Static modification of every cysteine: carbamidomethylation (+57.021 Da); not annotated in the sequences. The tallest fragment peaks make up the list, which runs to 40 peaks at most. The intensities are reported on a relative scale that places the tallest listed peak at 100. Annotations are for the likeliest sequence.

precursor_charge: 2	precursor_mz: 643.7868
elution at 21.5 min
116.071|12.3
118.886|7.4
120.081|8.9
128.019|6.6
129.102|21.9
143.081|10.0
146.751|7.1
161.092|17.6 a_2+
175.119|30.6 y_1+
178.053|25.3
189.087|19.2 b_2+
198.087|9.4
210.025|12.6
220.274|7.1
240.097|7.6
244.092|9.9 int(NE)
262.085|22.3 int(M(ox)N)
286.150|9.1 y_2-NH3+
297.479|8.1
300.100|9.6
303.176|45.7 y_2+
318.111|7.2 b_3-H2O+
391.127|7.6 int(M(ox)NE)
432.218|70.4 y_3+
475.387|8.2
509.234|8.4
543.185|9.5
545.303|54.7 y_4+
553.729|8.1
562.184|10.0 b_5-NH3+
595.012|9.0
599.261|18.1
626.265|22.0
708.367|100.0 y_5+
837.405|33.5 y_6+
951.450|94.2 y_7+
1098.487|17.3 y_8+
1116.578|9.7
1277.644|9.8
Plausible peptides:
1. STM(ox)NEYIEQR (secure)
PTMs: oxidation on M3 | Elemental formula: C52H83N15O21S | Theoretical neutral mass: 1285.5609 Da | Share of listed intensity explained: 68% | Backbone bonds with an ion: 8 of 9 | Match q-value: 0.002 | Measured neutral mass: 1285.559 Da | Stretches of unproven order: S1-T2

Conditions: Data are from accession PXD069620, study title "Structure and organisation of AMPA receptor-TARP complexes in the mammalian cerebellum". Species of origin: Sus scrofa domesticus. Digestion: trypsin. Run on Q Exactive Plus, fragmented with HCD.